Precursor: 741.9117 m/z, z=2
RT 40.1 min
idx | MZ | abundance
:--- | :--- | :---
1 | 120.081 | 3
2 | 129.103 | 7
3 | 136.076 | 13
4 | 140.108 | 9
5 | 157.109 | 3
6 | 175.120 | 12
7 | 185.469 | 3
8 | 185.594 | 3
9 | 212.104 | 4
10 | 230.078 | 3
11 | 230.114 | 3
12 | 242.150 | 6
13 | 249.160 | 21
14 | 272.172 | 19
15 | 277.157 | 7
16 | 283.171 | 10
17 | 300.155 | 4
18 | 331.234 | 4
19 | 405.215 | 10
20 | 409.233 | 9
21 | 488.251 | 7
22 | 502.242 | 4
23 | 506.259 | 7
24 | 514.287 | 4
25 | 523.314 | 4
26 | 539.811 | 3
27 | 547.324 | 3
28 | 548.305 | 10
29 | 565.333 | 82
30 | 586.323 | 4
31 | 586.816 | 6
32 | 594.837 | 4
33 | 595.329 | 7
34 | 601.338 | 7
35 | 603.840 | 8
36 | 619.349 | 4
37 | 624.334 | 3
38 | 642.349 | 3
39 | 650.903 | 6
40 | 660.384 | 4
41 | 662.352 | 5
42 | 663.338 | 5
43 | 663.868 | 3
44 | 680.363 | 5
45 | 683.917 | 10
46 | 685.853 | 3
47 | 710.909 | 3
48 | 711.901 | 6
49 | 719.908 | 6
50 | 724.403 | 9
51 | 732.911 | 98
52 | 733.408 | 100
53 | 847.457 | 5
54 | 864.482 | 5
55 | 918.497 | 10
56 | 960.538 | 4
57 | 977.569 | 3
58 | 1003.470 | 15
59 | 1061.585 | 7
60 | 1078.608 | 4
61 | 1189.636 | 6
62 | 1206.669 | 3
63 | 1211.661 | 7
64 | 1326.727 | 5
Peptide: YIQTLK(+56.03)DHRPR, 0.90
Modified residues: propionylation on K6; Chemical formula: C66H107N21O18; Theoretical neutral mass: 1481.8103 Da; Residues whose order the peaks leave open: H8-R9
Ion assignments: 733.408 is parent-NH3++ | 732.911 is parent-H2O++ | 565.333 is y4 | 249.160 is a2 | 272.172 is y2 | 136.076 is immonium Y | 175.120 is y1 | 405.215 is b3 | 918.497 is b7 | 548.305 is y4-NH3 | 603.840 is y9++ | 506.259 is b4 | 277.157 is b2 | 1061.585 is y8-NH3 | 601.338 is b5-H2O | 1211.661 is b9 | 595.329 is y9-NH3++ | 488.251 is b4-H2O | 242.150 is int. IQ | 847.457 is y6-NH3 | 662.352 is y5-H2O | 663.338 is y5-NH3 | 864.482 is y6 | 680.363 is y5 | 514.287 is int. TLK(+56.03)D | 1078.608 is y8 | 660.384 is y10++ | 594.837 is y9-H2O++ | 619.349 is b5 | 212.104 is int. QT-H2O | 300.155 is int. K(+56.03)D | 960.538 is y7-NH3 | 157.109 is y1-H2O | 539.811 is y8++ | 230.114 is int. QT | 1206.669 is y9 | 547.324 is y4-H2O | 977.569 is y7

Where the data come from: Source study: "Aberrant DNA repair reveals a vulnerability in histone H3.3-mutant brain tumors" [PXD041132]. This one is from Homo sapiens. Total extracts run on SDS-PAGE; histone and SNAP-H3.3 bands excised, propionylated, trypsin digested, C8 StageTip cleaned; C18 nanoLC 50-min gradient, Q Exactive HF DDA top10. Sample details: strain: U2OS; material: cells (histone gel bands from total extract). The protease here was trypsin. Instrument = Q Exactive HF; fragmentation = HCD.